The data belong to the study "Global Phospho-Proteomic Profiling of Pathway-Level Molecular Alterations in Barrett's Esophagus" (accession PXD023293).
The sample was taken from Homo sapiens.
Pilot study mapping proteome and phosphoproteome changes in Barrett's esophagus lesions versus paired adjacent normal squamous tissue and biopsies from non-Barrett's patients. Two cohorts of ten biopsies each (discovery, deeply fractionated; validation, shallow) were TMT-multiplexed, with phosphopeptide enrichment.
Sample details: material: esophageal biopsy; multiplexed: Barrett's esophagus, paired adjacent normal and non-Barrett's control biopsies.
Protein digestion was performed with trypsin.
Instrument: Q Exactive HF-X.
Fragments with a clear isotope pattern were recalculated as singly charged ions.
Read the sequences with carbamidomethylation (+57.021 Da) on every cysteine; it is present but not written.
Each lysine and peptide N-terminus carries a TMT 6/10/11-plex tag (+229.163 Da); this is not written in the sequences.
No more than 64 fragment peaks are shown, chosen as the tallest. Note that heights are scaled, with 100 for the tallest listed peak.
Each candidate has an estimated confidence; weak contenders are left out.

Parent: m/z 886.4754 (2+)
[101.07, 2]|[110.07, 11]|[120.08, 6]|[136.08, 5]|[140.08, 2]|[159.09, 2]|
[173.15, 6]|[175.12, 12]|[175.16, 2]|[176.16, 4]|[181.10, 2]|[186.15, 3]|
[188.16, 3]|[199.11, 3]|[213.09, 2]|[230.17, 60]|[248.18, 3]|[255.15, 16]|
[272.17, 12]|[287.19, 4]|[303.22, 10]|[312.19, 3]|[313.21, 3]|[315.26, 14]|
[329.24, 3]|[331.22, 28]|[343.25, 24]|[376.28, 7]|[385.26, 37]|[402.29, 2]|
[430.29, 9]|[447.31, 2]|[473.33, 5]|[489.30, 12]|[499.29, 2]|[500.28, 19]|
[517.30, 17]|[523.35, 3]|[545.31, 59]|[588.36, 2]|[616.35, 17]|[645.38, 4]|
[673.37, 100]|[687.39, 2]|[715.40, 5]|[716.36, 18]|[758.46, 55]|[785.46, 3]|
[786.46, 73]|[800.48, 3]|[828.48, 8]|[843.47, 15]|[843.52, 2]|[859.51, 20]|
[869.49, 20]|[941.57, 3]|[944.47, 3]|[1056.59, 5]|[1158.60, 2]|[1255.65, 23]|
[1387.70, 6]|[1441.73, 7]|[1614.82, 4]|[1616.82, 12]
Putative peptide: TWPTIIDTDDLPR (prob. 0.99)
Mods: only the fixed ones | Explained intensity: 37% | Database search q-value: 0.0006 | Protein's organism: Homo sapiens | Precursor neutral mass: 1770.936 Da | Residues the ladder does not order: T8-D9
Marked peaks: 159.09 -> immonium W | 175.12 -> y1 | 230.17 -> intact tag | 255.15 -> y2-17 | 272.17 -> y2 | 303.22 -> a1 | 312.19 -> internal-PTI | 331.22 -> b1 | 385.26 -> y3 | 489.30 -> a2 | 499.29 -> b2-18 | 500.28 -> y4 | 517.30 -> b2 | 715.40 -> b4 | 716.36 -> y6 | 828.48 -> b5 | 941.57 -> b6 | 944.47 -> y8 | 1056.59 -> b7 | 1158.60 -> y10 | 1255.65 -> y11 | 1387.70 -> b10 | 1441.73 -> y12